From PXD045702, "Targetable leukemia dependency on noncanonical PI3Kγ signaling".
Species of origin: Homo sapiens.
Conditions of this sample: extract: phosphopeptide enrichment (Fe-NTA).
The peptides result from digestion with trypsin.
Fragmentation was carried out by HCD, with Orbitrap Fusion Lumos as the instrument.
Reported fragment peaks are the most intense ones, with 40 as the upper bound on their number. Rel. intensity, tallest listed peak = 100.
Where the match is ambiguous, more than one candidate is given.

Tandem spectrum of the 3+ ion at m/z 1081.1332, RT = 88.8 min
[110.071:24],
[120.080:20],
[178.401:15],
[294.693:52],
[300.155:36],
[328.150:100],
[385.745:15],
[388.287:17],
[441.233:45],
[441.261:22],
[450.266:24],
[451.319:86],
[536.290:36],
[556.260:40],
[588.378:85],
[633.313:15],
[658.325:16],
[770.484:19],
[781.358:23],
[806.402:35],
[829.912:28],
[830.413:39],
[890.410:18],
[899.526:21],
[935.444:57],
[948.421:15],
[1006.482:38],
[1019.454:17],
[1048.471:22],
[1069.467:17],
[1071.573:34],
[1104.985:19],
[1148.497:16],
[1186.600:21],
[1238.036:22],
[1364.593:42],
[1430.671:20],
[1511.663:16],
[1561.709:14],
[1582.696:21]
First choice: [+42.0106]-ADVLDLHEAGGEDFAMDEDGDES[+79.9663]IHK[+304.2071]
Confidence in the match: secure, 99%
Lower-ranked matches: none close
Mods: acetylation on the N-terminus, phosphorylation on S23 and a TMTpro tag on K26
Formula: C127[13C]7H203N32[15N]2O55PS
Calculated monoisotopic mass: 3240.3767 Da
Precursor mass error: +0.3 ppm
Bonds covered: 11 of 25
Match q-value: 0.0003
Source protein: RNA-binding protein 8A (RBM8A, Q9Y5S9)
Protein positions: 2-27
Organism: Homo sapiens
Precursor neutral mass: 3240.378 Da
Order not shown by the fragments: A1-V3, L6-H7, G10-D13, M16-I24
Interpreted peaks:
[110.071:24] [imm H],
[120.080:20] [imm F],
[178.401:15] [n/a],
[294.693:52] [y2 2+],
[300.155:36] [a3],
[328.150:100] [b3],
[385.745:15] [y4-H3PO4 2+],
[388.287:17] [n/a],
[441.233:45] [b4],
[441.261:22] [n/a],
[450.266:24] [y5-H3PO4 2+],
[451.319:86] [y1],
[536.290:36] [y7-H3PO4 2+],
[556.260:40] [b5],
[588.378:85] [y2],
[633.313:15] [n/a],
[658.325:16] [y9-H3PO4 2+],
[770.484:19] [y4-H3PO4],
[781.358:23] [y11-H3PO4 2+],
[806.402:35] [b7],
[829.912:28] [n/a],
[830.413:39] [n/a],
[890.410:18] [y13-H3PO4 2+],
[899.526:21] [y5-H3PO4],
[935.444:57] [b8],
[948.421:15] [n/a],
[1006.482:38] [b9],
[1019.454:17] [n/a],
[1048.471:22] [prec-H3PO4 3+],
[1069.467:17] [y17-H3PO4 2+],
[1071.573:34] [y7-H3PO4],
[1104.985:19] [y18-H3PO4 2+],
[1148.497:16] [n/a],
[1186.600:21] [y8-H3PO4],
[1238.036:22] [y20-H3PO4 2+],
[1364.593:42] [b13],
[1430.671:20] [y10-H3PO4],
[1511.663:16] [b14],
[1561.709:14] [y11-H3PO4],
[1582.696:21] [b15]